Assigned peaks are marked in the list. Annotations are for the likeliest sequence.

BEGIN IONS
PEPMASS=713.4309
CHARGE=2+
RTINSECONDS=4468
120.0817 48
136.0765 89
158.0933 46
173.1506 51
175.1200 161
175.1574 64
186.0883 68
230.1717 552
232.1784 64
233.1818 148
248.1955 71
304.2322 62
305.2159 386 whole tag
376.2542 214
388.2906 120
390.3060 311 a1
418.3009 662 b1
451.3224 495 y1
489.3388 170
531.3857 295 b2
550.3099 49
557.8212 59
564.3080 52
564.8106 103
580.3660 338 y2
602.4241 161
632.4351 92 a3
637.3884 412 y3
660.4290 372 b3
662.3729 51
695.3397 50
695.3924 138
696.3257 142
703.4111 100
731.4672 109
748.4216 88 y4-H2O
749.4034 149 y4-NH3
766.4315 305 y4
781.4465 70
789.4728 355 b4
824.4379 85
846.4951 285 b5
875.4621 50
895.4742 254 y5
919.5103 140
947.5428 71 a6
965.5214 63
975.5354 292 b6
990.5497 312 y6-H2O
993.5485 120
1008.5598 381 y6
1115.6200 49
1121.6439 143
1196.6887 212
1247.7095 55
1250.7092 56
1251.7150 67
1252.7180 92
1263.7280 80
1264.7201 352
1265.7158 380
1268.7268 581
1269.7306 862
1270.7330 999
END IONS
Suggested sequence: (tmtpro)-LLEEGEK(tmtpro), very strong, 99%
Monoisotopic mass: 1424.8372 Da
Matched intensity: 44%
Backbone bonds with an ion: 6 of 6
Protein's organism: Mus musculus
Order not shown by the fragments: none

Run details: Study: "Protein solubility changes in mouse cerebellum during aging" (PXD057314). Biological source: Mus musculus. Recorded for this sample: run type: fraction series; material: cerebellum; fraction: 64. Peptides were produced with trypsin as the protease. Fragment spectra were generated by HCD and measured on Orbitrap Exploris 480.